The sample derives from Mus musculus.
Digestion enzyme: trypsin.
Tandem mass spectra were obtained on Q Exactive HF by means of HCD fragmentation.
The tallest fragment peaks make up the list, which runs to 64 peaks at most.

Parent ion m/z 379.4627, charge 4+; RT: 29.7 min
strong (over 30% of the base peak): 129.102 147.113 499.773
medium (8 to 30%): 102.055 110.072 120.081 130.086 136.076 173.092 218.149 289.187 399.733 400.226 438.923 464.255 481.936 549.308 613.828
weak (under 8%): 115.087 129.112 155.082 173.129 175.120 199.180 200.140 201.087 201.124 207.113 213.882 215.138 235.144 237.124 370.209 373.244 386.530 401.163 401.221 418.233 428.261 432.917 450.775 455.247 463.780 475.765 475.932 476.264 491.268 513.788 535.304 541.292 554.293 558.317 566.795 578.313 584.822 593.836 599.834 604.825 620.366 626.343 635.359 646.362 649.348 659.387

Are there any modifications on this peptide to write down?
No modifications to list.

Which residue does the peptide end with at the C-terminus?
It is lysine (K).

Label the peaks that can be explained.
E immonium at 102.06, y(1)-H2O at 129.10, R immonium at 129.11, y(1)-NH3 at 130.09, y(1) at 147.11, a(2) at 173.09, y(2)-H2O at 200.14, b(2) at 201.09, y(2)-NH3 at 201.12, internal-IT at 215.14, y(2) at 218.15, y(3) at 289.19, y(4) at 418.23, y(12)³⁺ at 438.92, y(13)³⁺ at 481.94, b(9)²⁺ at 499.77, b(10)²⁺ at 549.31, b(5)-NH3 at 554.29, b(11)-H2O²⁺ at 604.83, b(11)²⁺ at 613.83, b(12)²⁺ at 649.35

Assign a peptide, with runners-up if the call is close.
AEITRRGVDVEAAK
Assignment confidence: 0.99
Also possible: nothing close

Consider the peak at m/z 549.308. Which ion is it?
The ion b(10)²⁺ gives the peak at m/z 549.308; it corresponds to the first 10 residues (AEITRRGVDV), charge 2+.

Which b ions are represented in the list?
b2, b9, b10, b11 and b12.

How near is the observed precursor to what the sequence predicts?
The error is +0.3 ppm, given a calculated m/z of 379.4626.

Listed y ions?
y1, y2, y3, y4, y12 and y13.